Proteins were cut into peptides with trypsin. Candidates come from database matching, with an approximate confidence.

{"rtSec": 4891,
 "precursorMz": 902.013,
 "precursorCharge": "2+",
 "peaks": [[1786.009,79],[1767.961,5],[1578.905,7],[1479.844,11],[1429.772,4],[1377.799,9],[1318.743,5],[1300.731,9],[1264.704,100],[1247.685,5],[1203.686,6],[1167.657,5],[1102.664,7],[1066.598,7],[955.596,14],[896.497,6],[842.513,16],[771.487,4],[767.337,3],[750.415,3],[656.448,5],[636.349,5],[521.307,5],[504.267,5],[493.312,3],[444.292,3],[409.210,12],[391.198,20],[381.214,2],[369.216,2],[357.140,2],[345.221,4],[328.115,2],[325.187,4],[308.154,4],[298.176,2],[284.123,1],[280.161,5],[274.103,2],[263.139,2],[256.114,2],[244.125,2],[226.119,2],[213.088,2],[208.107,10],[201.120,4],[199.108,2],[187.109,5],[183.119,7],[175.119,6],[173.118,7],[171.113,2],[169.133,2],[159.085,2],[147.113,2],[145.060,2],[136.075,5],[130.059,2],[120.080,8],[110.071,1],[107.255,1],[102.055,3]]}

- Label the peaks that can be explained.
  1264.704 -> y(11)+, 409.210 -> b(4)-NH3+, 208.107 -> b(2)-H2O+, 1377.799 -> y(12)+, 120.080 -> immonium F, 1066.598 -> y(9)+, 896.497 -> y(7)+, 175.119 -> y(1)+, 1247.685 -> y(11)-NH3+, 636.349 -> y(5)+, 521.307 -> b(5)-H2O+, 325.187 -> b(3)+, 226.119 -> b(2)+, 369.216 -> int(LPTG), 298.176 -> int(PVT)

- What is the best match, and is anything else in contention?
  {"QPVTLPTGLFIFNSIR": "confident, 99%"}